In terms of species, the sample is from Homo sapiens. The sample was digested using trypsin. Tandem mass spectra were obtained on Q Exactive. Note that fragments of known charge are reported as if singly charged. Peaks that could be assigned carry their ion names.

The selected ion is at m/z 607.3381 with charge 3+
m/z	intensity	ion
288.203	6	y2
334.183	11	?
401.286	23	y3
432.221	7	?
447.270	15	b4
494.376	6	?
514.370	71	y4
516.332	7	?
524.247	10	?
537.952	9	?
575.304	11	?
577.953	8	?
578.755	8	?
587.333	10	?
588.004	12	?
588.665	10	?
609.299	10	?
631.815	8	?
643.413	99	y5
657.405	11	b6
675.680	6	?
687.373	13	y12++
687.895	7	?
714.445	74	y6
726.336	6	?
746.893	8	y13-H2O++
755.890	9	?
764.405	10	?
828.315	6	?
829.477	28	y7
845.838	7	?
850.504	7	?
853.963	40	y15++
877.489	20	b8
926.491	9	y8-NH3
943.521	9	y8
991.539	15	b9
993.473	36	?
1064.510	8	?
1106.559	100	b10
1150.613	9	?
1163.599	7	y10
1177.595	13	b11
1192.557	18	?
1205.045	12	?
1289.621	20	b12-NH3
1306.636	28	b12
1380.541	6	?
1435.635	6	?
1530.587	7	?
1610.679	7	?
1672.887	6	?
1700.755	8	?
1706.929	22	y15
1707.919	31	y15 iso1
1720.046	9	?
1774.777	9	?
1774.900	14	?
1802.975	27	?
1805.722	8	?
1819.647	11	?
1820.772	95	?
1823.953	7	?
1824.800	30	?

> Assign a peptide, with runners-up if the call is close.
1) IPVHPIGYNDAEILLR (high)

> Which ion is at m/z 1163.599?
m/z 1163.599: y10, the last 10 residues (GYNDAEILLR), charge 1+.

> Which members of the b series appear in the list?
b4, b6, b8, b9, b10, b11 and b12.

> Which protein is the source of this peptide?
N-acetylated-alpha-linked acidic dipeptidase 2 (NAALAD2, Q9Y3Q0), residues 282 to 297.